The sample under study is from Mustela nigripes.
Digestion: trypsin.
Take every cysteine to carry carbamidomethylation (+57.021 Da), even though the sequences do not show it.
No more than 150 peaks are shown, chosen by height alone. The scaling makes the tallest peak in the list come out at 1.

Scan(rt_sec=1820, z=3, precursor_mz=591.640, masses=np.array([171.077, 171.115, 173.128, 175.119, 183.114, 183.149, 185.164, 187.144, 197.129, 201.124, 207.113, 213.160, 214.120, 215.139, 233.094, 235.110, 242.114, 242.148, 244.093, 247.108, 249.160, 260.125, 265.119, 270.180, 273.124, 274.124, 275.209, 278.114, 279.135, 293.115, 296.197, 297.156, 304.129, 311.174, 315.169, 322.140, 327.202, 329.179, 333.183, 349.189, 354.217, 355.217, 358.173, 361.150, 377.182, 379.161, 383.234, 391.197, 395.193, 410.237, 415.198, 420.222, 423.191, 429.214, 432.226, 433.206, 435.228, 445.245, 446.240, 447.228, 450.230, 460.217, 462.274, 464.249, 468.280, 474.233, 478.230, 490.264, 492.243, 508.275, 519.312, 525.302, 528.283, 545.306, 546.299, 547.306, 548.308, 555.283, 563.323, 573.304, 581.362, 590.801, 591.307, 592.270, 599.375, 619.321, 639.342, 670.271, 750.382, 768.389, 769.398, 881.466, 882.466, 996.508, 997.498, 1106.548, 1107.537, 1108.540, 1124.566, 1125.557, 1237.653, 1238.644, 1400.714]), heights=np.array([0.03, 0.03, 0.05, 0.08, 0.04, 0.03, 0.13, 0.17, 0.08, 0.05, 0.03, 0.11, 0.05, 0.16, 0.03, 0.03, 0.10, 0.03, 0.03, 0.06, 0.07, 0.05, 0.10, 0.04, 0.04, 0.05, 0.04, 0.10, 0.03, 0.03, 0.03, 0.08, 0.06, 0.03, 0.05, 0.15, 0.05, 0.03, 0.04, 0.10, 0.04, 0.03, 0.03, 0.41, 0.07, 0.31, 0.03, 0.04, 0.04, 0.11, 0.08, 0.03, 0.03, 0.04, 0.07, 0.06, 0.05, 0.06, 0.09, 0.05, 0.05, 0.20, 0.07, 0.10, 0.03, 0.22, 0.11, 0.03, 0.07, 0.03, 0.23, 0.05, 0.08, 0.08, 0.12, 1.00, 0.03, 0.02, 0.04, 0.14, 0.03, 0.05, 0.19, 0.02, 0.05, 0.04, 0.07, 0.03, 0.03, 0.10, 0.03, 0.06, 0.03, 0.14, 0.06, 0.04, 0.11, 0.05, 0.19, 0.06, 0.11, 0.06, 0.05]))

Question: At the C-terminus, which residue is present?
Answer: K (lysine).

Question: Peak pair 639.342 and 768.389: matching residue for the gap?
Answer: The two peaks differ by 129.047; this matches glutamate (E), residue mass 129.043.

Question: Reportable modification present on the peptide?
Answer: No modifications to list.

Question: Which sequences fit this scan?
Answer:
#1 ITSAYLQDIENSYKK (confidence 99%)

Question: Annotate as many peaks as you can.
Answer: 1124.566 is y9, 187.144 is a2, 215.139 is b2, 996.508 is y8, 1237.653 is y10, 1107.537 is y9-NH3, 768.389 is y6, 197.129 is b2-H2O, 639.342 is y5, 881.466 is y7, 525.302 is y4, 1400.714 is y11, 1108.540 is y9-NH3 iso1, 275.209 is y2, 1106.548 is y9-H2O, 619.321 is y10^2+, 750.382 is y6-H2O, 769.398 is y6 iso1, 311.174 is y5-H2O^2+, 508.275 is y4-NH3, 882.466 is y7 iso1

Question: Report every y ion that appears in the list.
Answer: y2, y4, y5, y6, y7, y8, y9, y10 and y11.

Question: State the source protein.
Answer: NADH dehydrogenase [ubiquinone] 1 alpha subcomplex subunit 10, mitochondrial (NDUFA10, M3XM24, Mustela putorius), residues 229 to 243 (not unique: other genes encoding it, 1).

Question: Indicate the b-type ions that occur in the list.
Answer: b2.

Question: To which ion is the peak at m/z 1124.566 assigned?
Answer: Peak at m/z 1124.566, assigned y9: the last 9 residues (QDIENSYKK), charge 1+.